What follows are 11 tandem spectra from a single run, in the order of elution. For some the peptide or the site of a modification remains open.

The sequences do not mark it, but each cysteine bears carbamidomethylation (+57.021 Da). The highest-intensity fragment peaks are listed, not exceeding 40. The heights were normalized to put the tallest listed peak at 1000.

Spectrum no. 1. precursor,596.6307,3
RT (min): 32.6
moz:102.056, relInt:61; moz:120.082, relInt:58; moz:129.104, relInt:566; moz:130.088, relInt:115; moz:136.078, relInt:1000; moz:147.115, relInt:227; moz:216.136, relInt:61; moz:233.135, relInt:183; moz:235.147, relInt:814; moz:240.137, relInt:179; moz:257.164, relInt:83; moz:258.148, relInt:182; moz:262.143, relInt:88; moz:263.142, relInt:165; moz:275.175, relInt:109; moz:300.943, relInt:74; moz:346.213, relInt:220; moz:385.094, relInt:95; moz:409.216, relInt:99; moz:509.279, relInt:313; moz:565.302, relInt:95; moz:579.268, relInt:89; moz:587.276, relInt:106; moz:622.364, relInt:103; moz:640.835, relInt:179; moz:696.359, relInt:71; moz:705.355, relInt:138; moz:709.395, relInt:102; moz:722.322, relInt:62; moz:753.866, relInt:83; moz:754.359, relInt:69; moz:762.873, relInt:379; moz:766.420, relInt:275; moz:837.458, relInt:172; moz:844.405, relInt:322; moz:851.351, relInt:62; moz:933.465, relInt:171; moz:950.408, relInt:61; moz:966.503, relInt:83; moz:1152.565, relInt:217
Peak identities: 102.06: imm E, 129.10: y1-H2O, 130.09: y1-NH3, 136.08: imm Y, 147.12: y1, 235.15: a2, 257.16: y2-H2O, 258.15: y2-NH3, 263.14: b2, 275.18: y2, 346.21: y3, 509.28: y4, 622.36: y5, 640.84: y12++, 696.36: y13-H2O++, 705.36: y13++, 709.40: y6, 753.87: y14-H2O++, 754.36: y14-NH3++, 762.87: y14++, 766.42: y7, 837.46: y8, 844.41: y15++, 966.50: y9, 1152.57: y11
Proposed sequence: VYDEKGEEAGSLYAQK picked at isotope +1 0.99

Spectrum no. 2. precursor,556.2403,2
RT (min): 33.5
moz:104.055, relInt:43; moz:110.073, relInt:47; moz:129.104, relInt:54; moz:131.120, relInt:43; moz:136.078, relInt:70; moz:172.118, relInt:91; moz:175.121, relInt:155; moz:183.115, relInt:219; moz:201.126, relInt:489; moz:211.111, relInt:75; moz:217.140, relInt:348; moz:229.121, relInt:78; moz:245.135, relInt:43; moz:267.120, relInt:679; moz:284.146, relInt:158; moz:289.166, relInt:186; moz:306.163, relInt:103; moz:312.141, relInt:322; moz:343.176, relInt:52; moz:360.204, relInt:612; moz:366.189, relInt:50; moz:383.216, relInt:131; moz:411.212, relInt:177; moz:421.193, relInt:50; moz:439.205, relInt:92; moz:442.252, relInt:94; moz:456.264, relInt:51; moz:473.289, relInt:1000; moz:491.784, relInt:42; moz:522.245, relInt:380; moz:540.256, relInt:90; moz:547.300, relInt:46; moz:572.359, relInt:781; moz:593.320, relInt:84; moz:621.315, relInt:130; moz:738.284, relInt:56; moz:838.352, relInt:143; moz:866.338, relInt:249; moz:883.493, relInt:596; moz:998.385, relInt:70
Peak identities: 104.06: imm M, 175.12: y1, 217.14: a2, 245.14: b2, 284.15: b3-H2O, 306.16: y2, 421.19: y3, 738.28: y6, 866.34: y8
Proposed sequence: MIGASDDDMR picked at isotope +1 0.85

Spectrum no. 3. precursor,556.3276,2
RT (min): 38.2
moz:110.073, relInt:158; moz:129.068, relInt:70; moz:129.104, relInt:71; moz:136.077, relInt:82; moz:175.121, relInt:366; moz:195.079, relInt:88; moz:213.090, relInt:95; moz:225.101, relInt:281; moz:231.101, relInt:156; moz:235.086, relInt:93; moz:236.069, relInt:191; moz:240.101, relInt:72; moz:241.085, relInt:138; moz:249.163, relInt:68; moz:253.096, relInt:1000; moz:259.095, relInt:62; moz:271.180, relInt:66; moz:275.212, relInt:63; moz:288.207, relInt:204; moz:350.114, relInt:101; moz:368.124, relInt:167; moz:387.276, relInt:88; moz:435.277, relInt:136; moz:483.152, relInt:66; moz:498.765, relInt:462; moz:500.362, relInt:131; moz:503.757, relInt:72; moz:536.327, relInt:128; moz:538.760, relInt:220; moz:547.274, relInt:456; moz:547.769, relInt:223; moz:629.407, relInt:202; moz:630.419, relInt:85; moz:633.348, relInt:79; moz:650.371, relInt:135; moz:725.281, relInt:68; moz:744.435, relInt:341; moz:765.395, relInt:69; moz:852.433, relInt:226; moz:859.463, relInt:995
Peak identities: none made
Proposed sequence: unknown

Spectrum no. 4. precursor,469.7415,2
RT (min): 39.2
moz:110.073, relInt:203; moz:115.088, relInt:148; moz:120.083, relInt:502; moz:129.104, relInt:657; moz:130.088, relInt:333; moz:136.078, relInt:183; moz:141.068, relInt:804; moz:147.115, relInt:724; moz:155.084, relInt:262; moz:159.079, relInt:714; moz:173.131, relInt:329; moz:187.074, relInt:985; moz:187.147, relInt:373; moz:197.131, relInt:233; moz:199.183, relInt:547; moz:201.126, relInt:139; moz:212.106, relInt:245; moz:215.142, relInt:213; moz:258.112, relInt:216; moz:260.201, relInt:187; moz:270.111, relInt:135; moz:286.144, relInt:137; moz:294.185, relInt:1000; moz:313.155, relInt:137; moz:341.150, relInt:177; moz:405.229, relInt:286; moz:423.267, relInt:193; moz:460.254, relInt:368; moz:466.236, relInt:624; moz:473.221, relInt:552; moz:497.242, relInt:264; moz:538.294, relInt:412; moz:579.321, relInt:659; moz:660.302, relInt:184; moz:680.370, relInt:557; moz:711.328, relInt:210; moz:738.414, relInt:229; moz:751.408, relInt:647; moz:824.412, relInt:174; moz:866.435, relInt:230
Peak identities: 120.08: imm F, 129.10: y1-H2O, 130.09: y1-NH3, 147.12: y1, 159.08: a2, 187.07: b2, 187.15: int. TL-CO, 197.13: int. TL-H2O, 215.14: int. TL, 258.11: b3, 286.14: int. LGD, 294.19: y2, 341.15: b4-H2O, 466.24: y4, 579.32: y5, 680.37: y6, 751.41: y7, 866.44: y8
Proposed sequence: ADATLGDFK picked at isotope +1 0.99

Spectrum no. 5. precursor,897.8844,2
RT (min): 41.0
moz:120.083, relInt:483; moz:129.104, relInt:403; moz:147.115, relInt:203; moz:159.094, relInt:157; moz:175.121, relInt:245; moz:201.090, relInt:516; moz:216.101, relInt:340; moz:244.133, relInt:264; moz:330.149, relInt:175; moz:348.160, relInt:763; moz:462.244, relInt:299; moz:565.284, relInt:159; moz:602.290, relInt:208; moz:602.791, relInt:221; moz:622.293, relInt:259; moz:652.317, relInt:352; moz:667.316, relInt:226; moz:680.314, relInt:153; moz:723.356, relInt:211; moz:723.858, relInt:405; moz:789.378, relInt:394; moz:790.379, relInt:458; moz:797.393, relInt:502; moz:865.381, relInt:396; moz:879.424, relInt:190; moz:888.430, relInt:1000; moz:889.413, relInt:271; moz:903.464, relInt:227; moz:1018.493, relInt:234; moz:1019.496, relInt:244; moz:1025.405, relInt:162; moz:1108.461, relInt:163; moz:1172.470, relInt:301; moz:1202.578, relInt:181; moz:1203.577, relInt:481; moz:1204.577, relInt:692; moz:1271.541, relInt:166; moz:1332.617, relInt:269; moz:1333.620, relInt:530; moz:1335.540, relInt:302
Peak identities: 120.08: imm F, 129.10: y1-H2O, 147.12: y1, 159.09: imm W, 216.10: b2, 462.24: y3, 622.29: b5, 680.31: y5, 865.38: precursor-CH4SO++, 1025.41: y8, 1172.47: y9, 1271.54: y10-CH4SO, 1335.54: y10
Proposed sequence: NTDKYFDDDAM[Oxidation]WEK picked at isotope +1 0.99

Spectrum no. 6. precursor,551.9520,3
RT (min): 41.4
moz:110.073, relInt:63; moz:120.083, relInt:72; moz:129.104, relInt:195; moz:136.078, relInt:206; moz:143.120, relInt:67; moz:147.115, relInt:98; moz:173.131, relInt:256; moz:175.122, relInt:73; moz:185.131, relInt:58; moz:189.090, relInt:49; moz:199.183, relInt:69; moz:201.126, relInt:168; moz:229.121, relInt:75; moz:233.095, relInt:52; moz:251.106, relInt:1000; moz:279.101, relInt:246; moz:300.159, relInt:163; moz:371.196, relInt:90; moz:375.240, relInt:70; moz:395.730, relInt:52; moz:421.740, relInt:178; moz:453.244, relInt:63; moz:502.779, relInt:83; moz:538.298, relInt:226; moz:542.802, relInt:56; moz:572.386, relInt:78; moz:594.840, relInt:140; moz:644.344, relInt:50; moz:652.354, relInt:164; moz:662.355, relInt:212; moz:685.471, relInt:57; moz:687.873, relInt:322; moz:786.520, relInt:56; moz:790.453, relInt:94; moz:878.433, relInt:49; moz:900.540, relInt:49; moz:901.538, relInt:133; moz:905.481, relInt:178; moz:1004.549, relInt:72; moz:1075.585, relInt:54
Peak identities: 136.08: imm Y, 173.13: int. IS-CO, 175.12: y1, 185.13: int. IA, 201.13: int. IS, 229.12: int. DI, 251.11: a2, 279.10: b2, 300.16: int. ADI, 371.20: int. ADIA, 375.24: y3, 395.73: y7++, 453.24: y8++, 502.78: y9++, 538.30: y10++, 594.84: y11++, 644.34: y6-H2O, 652.35: y12++, 662.36: y6, 687.87: y13++, 790.45: y7, 905.48: y8, 1004.55: y9, 1075.59: y10
Proposed sequence: DYADIAVDKGTEISR picked at isotope +1 0.99

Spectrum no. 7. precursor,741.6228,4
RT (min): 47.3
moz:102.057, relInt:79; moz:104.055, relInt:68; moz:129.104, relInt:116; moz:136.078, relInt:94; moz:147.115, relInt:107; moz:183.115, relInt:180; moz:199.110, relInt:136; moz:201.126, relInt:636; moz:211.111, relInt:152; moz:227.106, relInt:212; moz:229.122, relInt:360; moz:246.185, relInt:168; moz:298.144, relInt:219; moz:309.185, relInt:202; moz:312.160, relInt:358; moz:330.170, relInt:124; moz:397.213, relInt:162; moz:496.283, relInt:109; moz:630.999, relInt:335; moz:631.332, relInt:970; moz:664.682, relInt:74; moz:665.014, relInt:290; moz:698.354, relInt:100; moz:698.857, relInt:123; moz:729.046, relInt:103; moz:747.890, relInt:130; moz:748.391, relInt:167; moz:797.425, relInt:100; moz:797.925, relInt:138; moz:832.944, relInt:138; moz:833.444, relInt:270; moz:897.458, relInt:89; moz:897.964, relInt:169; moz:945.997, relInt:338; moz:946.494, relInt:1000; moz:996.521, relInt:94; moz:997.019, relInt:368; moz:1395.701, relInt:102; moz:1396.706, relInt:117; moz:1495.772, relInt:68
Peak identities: none made
Proposed sequence: unidentified

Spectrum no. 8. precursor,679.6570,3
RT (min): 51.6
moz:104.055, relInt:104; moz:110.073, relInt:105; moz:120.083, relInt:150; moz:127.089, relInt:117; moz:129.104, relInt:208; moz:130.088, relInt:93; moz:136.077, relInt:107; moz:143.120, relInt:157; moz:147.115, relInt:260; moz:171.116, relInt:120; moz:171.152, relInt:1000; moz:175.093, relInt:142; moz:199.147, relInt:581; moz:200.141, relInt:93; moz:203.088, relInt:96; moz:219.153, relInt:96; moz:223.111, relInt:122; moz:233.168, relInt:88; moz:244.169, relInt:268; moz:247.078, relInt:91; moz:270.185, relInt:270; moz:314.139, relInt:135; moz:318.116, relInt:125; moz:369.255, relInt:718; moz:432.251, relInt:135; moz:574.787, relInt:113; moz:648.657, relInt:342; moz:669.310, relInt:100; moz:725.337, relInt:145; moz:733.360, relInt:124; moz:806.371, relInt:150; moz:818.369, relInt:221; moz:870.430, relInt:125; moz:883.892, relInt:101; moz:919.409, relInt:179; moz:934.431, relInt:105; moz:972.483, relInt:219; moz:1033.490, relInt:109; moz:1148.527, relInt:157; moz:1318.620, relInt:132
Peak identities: 104.06: imm M, 110.07: imm H, 129.10: y1-H2O, 130.09: y1-NH3, 136.08: imm Y, 143.12: int. VA-CO, 147.12: y1, 171.12: int. VA, 171.15: a2, 175.09: int. AM-CO, 199.15: b2, 203.09: int. AM, 244.17: y2, 270.19: b3, 318.12: int. MGE, 432.25: y4, 725.34: y12++, 733.36: y6, 818.37: y14++, 870.43: b9-H2O, 883.89: y15++, 919.41: y16++, 1033.49: y8, 1148.53: b11-H2O, 1318.62: y11
Proposed sequence: VVAMGEMGLDYHWDTSPK picked at isotope +1 0.99

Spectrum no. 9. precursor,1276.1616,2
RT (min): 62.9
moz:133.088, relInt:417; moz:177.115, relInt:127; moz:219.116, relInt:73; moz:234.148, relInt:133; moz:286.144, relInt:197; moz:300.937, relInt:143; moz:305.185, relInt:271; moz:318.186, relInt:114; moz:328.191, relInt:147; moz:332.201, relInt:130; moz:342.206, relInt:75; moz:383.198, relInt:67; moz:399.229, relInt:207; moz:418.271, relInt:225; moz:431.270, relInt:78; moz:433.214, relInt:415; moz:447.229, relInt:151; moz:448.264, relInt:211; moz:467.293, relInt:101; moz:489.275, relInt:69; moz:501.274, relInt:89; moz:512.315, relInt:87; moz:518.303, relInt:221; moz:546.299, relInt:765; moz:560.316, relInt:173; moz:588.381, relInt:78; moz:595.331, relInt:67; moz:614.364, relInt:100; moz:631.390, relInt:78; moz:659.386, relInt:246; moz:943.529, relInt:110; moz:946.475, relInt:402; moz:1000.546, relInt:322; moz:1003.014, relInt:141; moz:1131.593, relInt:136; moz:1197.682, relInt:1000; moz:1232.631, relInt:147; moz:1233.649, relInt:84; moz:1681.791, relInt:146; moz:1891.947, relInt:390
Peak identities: 219.12: int. AF, 234.15: y2, 286.14: int. DVA, 305.19: y3, 318.19: int. VAF, 328.19: b3, 332.20: int. AFL, 383.20: int. PIGD, 399.23: b4, 418.27: y4, 431.27: int. VAFL, 433.21: int. DVAF, 518.30: a5, 546.30: b5, 588.38: y6, 631.39: a6, 659.39: b6, 943.53: y9, 946.48: y18++, 1000.55: y10, 1003.01: y19++, 1131.59: y11, 1232.63: y12, 1681.79: y16, 1891.95: y18
Proposed sequence: IDVAFLPIGDNYTMGPEEAVIASK picked at isotope +1 0.99

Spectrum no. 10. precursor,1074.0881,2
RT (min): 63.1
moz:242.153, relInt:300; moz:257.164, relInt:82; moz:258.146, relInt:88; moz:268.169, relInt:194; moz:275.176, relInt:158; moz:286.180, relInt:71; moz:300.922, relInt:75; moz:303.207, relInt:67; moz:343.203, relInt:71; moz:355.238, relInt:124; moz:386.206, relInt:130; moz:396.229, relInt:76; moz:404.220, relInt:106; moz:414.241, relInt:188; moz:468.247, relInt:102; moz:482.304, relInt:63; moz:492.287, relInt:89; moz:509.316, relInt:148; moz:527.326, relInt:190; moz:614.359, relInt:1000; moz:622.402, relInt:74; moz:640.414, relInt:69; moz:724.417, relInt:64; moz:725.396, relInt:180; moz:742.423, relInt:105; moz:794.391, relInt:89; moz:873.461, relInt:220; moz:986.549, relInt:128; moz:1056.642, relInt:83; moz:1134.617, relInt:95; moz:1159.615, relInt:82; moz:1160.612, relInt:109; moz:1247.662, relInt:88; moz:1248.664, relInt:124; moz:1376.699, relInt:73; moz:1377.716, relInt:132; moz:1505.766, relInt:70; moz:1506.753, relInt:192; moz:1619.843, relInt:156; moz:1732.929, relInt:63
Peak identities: 242.15: int. IQ, 257.16: y2-H2O, 258.15: y2-NH3, 268.17: b3-H2O, 275.18: y2, 286.18: b3, 343.20: int. TIQ, 355.24: int. IQL, 386.21: y3-H2O, 396.23: b4-H2O, 404.22: y3, 414.24: b4, 509.32: b5-H2O, 527.33: b5, 614.36: y5, 622.40: b6-H2O, 640.41: b6, 725.40: y6-NH3, 742.42: y6, 873.46: y7, 986.55: y8, 1159.62: b10, 1160.61: b10 isotope, 1247.66: y10, 1248.66: y10 isotope, 1376.70: y11
Proposed sequence: ATIQLLEENFIMQPLEQK picked at isotope +2 0.99

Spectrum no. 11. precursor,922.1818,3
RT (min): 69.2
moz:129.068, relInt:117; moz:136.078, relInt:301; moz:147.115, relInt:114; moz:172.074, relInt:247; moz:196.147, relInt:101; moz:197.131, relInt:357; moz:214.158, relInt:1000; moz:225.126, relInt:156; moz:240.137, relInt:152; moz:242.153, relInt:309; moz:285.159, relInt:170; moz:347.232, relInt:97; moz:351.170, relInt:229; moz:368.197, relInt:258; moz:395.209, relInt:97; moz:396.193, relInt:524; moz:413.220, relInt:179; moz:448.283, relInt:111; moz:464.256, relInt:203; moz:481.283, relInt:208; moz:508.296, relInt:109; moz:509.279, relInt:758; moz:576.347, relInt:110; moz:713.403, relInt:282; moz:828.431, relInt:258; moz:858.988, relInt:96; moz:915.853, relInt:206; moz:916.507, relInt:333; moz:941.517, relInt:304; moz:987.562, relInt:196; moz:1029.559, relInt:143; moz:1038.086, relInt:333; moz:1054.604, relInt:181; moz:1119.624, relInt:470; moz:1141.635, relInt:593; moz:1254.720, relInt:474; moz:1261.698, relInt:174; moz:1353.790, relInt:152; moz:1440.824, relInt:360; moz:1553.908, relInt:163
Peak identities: 136.08: imm Y, 147.12: y1, 172.07: int. GN, 214.16: a2, 225.13: b2-NH3, 242.15: b2, 285.16: int. IGN, 347.23: y3, 395.21: b4-H2O, 396.19: b4-NH3, 413.22: b4, 448.28: y4, 508.30: b5-H2O, 509.28: b5-NH3, 576.35: y5, 713.40: y6, 828.43: y7, 858.99: y15++, 941.52: y8, 987.56: y18++, 1029.56: b10-H2O, 1038.09: y19++, 1054.60: y9, 1119.62: y20++, 1141.64: y10, 1254.72: y11, 1261.70: y23++, 1353.79: y12, 1440.82: y13, 1553.91: y14
Proposed sequence: QIGNIYTGSLYLSVISLLDHQTSLK picked at isotope +1 0.99

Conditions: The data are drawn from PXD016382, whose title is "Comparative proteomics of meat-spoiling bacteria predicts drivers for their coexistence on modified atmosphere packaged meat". Conditions of this sample: material: bacterial cells; medium: meat simulation medium; time: exponential growth phase. Proteolytic enzyme: trypsin. Instrument and fragmentation method: Q Exactive HF-X, HCD.